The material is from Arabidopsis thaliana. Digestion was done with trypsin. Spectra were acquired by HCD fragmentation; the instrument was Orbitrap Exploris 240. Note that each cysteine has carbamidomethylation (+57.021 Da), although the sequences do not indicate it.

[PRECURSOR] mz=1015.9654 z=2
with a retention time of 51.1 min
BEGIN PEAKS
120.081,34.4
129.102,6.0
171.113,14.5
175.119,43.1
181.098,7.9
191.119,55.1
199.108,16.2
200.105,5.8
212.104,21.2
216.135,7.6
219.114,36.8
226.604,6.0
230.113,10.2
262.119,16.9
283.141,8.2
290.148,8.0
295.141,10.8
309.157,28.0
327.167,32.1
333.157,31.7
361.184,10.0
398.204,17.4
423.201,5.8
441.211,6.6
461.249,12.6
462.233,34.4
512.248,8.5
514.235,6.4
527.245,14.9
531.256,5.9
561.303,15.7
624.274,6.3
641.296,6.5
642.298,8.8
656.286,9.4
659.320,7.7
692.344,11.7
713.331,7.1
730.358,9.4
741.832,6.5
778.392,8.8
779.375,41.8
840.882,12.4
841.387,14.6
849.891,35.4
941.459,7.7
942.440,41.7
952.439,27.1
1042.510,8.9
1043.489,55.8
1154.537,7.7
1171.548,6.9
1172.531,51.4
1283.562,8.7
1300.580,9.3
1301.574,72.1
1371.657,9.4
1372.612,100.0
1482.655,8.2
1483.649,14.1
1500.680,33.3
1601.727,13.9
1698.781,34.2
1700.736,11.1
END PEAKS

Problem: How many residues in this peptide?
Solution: Residues: 18.

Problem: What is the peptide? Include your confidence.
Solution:
1. AFNPTQAEETYSMVTAN(deam)R - near certain, 99%

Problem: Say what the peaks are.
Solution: 120.081: imm F | 171.113: int(PT-CO) | 175.119: y1 | 181.098: int(PT-H2O) | 191.119: a2 | 199.108: int(PT) | 200.105: int(QA) | 212.104: int(NP) | 219.114: b2 | 230.113: int(TQ) | 262.119: int(FN) | 290.148: y2 | 309.157: int(PTQ-H2O) | 327.167: int(PTQ) | 333.157: b3 | 361.184: y3 | 398.204: int(PTQA) | 441.211: int(NPTQ) | 462.233: y4 | 514.235: b5-NH3 | 527.245: int(PTQAE) | 531.256: b5 | 561.303: y5 | 642.298: b6-NH3 | 659.320: b6 | 692.344: y6 | 713.331: b7-NH3 | 730.358: b7 | 741.832: y13-H2O 2+ | 779.375: y7 | 840.882: y15-H2O 2+ | 841.387: b8-H2O | 849.891: y15 2+ | 942.440: y8 | 1043.489: y9 | 1172.531: y10 | 1283.562: y11-H2O | 1301.574: y11 | 1372.612: y12 | 1482.655: y13-H2O | 1483.649: y13-NH3 | 1500.680: y13 | 1601.727: y14 | 1698.781: y15

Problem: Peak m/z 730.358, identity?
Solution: The peak at m/z 730.358 is the ion b7, which here means the first 7 residues (AFNPTQA), charge 1+.

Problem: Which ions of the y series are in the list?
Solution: y1, y2, y3, y4, y5, y6, y7, y8, y9, y10, y11, y12, y13, y14 and y15.

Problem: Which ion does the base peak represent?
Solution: m/z 1372.612 represents y12, namely the last 12 residues (AEETYSMVTANR), charge 1+.